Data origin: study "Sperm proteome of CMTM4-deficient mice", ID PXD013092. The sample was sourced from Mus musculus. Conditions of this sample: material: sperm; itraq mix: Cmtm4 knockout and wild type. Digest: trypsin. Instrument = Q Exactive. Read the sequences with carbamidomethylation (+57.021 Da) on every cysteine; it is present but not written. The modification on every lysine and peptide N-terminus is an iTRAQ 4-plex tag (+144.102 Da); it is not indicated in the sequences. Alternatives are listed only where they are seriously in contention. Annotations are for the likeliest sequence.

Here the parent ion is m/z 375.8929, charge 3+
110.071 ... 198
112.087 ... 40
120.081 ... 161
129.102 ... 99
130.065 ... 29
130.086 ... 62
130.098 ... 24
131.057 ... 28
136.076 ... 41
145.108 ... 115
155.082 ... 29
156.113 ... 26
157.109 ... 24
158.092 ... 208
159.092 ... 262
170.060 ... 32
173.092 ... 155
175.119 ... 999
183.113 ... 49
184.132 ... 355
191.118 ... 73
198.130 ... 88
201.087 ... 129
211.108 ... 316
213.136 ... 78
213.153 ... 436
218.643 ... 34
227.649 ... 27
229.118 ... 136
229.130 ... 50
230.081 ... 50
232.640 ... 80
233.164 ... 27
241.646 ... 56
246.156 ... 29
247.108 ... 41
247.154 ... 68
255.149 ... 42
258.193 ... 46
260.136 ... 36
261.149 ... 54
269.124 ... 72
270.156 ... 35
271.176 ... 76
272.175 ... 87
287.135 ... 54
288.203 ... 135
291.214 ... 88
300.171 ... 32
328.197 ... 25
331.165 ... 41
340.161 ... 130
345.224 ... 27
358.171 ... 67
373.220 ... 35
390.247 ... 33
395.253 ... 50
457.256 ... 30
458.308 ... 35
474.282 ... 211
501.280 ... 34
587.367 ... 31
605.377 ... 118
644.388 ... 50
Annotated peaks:
- 110.07: immonium H
- 112.09: immonium R-NH3
- 145.11: tag ion
- 157.11: y1-H2O
- 158.09: y1-NH3
- 159.09: immonium W
- 175.12: y1
- 198.13: b2^2
- 229.13: y3-NH3^2
- 232.64: b3-H2O^2
- 241.65: b3^2
- 258.19: b1
- 261.15: b4-H2O^2
- 270.16: b4^2
- 271.18: y2-NH3
- 272.18: internal LW-CO
- 288.20: y2
- 300.17: internal LW
- 395.25: b2
- 457.26: y3-NH3
- 474.28: y3
- 587.37: y4
- 644.39: y5
Assignment: LHSGLWLR
Confidence in the match: near certain
PTMs: only the fixed ones
Chemical formula: C50[13C]3H84N15[15N]O11
Precursor error: -0.7 ppm
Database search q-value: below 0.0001